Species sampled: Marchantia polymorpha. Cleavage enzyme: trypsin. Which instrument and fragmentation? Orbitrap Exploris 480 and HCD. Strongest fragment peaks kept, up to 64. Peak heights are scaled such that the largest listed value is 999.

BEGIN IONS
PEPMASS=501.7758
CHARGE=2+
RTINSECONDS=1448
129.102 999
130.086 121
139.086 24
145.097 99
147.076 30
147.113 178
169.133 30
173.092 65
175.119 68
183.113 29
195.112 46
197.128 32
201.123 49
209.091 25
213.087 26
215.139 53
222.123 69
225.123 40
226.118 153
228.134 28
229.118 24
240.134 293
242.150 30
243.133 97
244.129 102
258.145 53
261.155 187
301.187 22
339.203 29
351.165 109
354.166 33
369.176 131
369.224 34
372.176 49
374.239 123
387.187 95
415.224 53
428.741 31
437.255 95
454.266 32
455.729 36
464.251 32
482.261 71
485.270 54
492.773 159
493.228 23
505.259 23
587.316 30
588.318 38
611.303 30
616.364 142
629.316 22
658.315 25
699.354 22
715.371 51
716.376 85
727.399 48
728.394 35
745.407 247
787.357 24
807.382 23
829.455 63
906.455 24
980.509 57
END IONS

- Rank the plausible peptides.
  1. EKEIELNK (0.99)

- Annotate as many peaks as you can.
  147.113 [y1]; 261.155 [y2]; 374.239 [y3]; 616.364 [y5]; 745.407 [y6]; 437.255 [y7++]; 258.145 [b2]; 387.187 [b3]; 629.316 [b5]; 129.102 [y1-H2O]; 130.086 [y1-NH3]; 244.129 [y2-NH3]; 485.270 [y4-H2O]; 727.399 [y6-H2O]; 428.741 [y7-NH3++]; 240.134 [b2-H2O]; 369.176 [b3-H2O]; 482.261 [b4-H2O]; 611.303 [b5-H2O]; 492.773 [precursor-H2O++]; 215.139 [internal EI-CO]; 225.123 [internal EI-H2O]; 228.134 [internal LN]; 243.133 [internal EI]; 354.166 [internal EIE-H2O]; 372.176 [internal EIE]

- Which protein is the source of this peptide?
  protein-disulfide reductase (Mp_3g20240, A0AAF6B2V3), residues 511 to 518 (other genes whose proteins hold it: 1).

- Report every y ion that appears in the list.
  y1, y2, y3, y5, y6 and y7.